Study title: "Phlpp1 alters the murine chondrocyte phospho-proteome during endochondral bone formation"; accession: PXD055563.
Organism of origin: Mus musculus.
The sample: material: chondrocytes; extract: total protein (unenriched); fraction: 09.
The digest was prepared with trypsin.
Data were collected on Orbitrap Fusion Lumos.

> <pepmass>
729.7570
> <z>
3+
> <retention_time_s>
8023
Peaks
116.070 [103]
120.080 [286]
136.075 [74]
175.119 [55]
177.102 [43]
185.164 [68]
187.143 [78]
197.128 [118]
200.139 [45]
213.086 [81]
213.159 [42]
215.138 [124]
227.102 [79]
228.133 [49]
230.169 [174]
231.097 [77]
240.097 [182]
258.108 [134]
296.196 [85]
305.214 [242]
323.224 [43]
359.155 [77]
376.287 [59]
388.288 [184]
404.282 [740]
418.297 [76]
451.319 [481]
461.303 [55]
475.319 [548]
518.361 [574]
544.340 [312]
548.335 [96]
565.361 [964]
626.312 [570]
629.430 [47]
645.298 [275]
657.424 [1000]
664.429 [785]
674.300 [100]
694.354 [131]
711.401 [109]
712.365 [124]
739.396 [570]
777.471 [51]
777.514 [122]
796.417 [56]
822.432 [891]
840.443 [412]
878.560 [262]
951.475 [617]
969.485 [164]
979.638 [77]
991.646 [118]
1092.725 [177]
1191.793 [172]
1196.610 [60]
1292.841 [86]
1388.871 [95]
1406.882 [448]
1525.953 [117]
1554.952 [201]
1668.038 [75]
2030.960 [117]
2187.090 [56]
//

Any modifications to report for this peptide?
Yes, a TMTpro tag on the N-terminus, trioxidation on C3 and a TMTpro tag on K14.

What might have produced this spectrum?
[TMTpro]-VAC[Trioxidation]ITEQVLTLVNK[TMTpro] [90%]

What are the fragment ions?
* 185.164 = internal-VL-28
* 187.143 = internal-IT-28
* 197.128 = internal-IT-18
* 200.139 = internal-QV-28
* 213.086 = internal-TE-18
* 213.159 = internal-VL
* 215.138 = internal-IT
* 228.133 = internal-QV
* 231.097 = internal-TE
* 240.097 = internal-EQ-18
* 258.108 = internal-EQ
* 305.214 = whole tag
* 359.155 = internal-TEQ
* 376.287 = a1
* 404.282 = b1
* 451.319 = y1
* 475.319 = b2
* 548.335 = y2-17
* 565.361 = y2
* 626.312 = b3
* 664.429 = y3
* 711.401 = a4
* 739.396 = b4
* 777.514 = y4
* 822.432 = b5-18
* 840.443 = b5
* 878.560 = y5
* 951.475 = b6-18
* 969.485 = b6
* 991.646 = y6
* 1196.610 = b8

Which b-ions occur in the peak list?
b1, b2, b3, b4, b5, b6 and b8.